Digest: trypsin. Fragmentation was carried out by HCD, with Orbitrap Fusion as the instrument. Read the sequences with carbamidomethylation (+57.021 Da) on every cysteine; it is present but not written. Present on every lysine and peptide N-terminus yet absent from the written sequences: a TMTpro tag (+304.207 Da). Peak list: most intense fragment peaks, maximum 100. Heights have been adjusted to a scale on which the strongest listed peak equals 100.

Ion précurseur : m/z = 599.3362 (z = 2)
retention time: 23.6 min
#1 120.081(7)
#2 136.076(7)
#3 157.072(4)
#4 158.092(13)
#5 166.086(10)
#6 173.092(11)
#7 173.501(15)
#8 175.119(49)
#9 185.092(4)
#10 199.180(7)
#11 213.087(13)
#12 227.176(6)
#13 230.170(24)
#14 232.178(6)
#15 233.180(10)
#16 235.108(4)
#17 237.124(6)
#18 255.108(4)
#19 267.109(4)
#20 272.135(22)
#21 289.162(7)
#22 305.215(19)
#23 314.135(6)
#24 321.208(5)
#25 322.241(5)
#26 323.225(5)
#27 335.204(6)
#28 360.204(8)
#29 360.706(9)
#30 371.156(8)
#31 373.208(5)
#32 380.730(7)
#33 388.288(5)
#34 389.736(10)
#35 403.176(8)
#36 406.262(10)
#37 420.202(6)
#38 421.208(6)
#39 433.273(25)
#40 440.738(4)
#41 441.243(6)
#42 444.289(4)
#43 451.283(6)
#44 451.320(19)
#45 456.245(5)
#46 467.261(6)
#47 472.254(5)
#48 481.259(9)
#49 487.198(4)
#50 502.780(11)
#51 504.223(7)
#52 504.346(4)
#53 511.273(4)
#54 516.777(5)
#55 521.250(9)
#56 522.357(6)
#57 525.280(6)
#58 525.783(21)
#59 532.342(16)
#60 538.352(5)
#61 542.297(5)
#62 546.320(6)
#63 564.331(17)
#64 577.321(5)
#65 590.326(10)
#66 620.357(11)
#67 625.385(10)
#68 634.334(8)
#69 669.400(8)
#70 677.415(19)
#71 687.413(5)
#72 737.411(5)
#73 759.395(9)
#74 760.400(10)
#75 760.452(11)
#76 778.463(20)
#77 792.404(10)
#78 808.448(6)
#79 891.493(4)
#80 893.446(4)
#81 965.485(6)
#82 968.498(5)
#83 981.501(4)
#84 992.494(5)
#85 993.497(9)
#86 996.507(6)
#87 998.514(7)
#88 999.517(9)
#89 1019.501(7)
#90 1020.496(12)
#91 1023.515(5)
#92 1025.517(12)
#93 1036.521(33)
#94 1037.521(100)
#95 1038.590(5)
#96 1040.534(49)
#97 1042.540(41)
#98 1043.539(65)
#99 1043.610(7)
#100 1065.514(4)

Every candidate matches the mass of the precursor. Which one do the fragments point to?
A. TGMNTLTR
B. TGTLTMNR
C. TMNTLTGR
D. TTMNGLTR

It's B: TGTLTMNR. Compare the matched b and y ions: 3 for A, 10 for B, 3 for C and 3 for D.

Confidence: good
Peak labels:
  175.119 y(1)
  289.162 y(2)
  420.202 y(3)
  521.250 y(4)
  634.334 y(5)
  792.404 y(7)
  406.262 b(1)
  564.331 b(3)
  677.415 b(4)
  778.463 b(5)
  158.092 y(1)-NH3
  272.135 y(2)-NH3
  403.176 y(3)-NH3
  504.223 y(4)-NH3
  546.320 b(3)-H2O
  760.452 b(5)-H2O
  891.493 b(6)-H2O
  590.326 precursor-H2O²⁺
  373.208 internal GTLT
  305.215 cleaved tag